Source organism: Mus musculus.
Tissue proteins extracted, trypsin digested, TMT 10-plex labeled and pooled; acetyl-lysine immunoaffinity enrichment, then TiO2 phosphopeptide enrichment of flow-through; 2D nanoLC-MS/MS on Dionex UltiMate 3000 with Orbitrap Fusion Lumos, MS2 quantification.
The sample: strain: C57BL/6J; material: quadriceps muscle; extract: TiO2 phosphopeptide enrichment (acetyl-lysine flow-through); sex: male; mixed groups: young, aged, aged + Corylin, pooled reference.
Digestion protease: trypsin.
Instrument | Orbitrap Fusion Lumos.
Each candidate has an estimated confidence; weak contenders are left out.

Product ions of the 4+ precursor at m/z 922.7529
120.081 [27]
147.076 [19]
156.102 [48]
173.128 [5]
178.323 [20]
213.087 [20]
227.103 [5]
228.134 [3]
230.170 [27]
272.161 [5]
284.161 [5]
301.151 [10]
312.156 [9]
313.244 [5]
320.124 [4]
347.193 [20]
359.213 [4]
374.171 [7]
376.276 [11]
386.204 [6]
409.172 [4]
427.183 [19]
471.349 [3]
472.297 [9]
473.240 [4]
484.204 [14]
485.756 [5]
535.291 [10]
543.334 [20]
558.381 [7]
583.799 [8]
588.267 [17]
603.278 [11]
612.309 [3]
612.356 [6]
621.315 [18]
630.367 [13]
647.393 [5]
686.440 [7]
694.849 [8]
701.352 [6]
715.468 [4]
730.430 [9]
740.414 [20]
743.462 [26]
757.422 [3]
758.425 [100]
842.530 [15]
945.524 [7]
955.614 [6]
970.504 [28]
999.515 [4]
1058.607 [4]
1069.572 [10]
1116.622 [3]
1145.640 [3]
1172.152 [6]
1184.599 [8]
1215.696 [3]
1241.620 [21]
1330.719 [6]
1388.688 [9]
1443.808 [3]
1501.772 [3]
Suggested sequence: (tmt)-ELASQPDVDGFLVGGASLK(tmt)PEFVDIINAK(lac)Q
Confidence: about even, 40%
Neutral mass: 3686.982 Da
Assignments: F immonium (120.081) | y1 (147.076) | PD internal (213.087) | PE internal (227.103) | IN internal (228.134) | intact tag (230.170) | AK(lac) internal (272.161) | PDV internal (312.156) | DGF internal (320.124) | y2 (347.193) | b1 (359.213) | PEF internal (374.171) | NAK(lac) internal (386.204) | PDVD internal (427.183) | LK(tmt) internal (471.349) | b2 (472.297) | PEFV internal (473.240) | PDVDG internal (484.204) | b3 (543.334) | SLK(tmt) internal (558.381) | PEFVD internal (588.267) | b4-H2O (612.356) | b4 (630.367) | PEFVDI internal (701.352) | a5 (730.430) | b5-H2O (740.414) | b5 (758.425) | b7 (970.504) | b8 (1069.572) | b19++ (1172.152) | b9 (1184.599) | b10 (1241.620) | b11 (1388.688) | b12 (1501.772)